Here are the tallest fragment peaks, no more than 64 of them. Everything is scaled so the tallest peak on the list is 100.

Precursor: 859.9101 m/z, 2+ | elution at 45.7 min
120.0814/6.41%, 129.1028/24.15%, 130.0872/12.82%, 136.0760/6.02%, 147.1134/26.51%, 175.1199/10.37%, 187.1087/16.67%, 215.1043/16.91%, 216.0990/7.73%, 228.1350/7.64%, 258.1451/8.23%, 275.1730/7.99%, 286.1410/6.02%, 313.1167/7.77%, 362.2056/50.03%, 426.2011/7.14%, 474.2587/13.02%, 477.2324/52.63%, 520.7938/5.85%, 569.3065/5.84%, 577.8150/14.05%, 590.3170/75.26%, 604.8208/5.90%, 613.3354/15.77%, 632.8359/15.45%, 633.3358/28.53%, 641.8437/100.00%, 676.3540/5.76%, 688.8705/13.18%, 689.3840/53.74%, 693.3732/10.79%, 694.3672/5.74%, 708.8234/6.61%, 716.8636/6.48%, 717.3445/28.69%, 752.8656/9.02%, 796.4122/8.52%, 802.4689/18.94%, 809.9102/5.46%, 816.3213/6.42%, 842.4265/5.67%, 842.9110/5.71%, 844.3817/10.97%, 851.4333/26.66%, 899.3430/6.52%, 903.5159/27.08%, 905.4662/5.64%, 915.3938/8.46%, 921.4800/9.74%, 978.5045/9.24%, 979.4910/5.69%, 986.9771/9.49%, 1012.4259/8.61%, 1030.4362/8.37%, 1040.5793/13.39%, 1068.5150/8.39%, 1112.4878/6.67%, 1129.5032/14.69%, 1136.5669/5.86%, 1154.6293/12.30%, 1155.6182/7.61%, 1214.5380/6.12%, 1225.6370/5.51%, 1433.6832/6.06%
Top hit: DVAC[Trioxidation]GANHTLVLDSQK
Match confidence: 90%
Molecular formula: C69H115N21O28S; Calculated monoisotopic mass: 1717.7941 Da; Share of listed intensity explained: 74%; Backbone bonds with an ion: 14 of 15; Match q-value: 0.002; Protein's organism: Homo sapiens; Precursor neutral mass: 1717.806 Da; Stretches of unproven order: D1-V2
Assignments: y(12)++ (641.8437); y(5) (590.3170); y(6) (689.3840); y(4) (477.2324); y(3) (362.2056); y(13)++ (717.3445); y(12)-NH3++ (633.3358); y(8) (903.5159); y(1) (147.1134); y(1)-H2O (129.1028); y(7) (802.4689); b(2) (215.1043); a(2) (187.1087); y(11)++ (613.3354); y(12)-H2O++ (632.8359); b(11) (1129.5032); y(10)++ (577.8150); y(9) (1040.5793); y(1)-NH3 (130.0872); y(10) (1154.6293); y(14)++ (752.8656); b(10)-H2O (1012.4259); b(10) (1030.4362); a(3) (258.1451); y(2) (275.1730); SQ internal (216.0990); b(11)-NH3 (1112.4878); y(13)-NH3++ (708.8234); b(9)-H2O (899.3430); y(13) (1433.6832); b(3) (286.1410); y(11)-NH3++ (604.8208); y(9)++ (520.7938); y(10)-NH3++ (569.3065)

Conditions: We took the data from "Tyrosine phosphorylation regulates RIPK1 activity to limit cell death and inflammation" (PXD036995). Species sampled: Homo sapiens. The sample: strain: HEK293T; material: cells; genotype: overexpression of Flag-tagged human RIPK1; treatment: anti-Flag pull-down of Flag-RIPK1; extract: anti-Flag immunoprecipitate, in-gel tryptic digest. Proteolysis was carried out with trypsin. These are HCD spectra acquired on Orbitrap Fusion.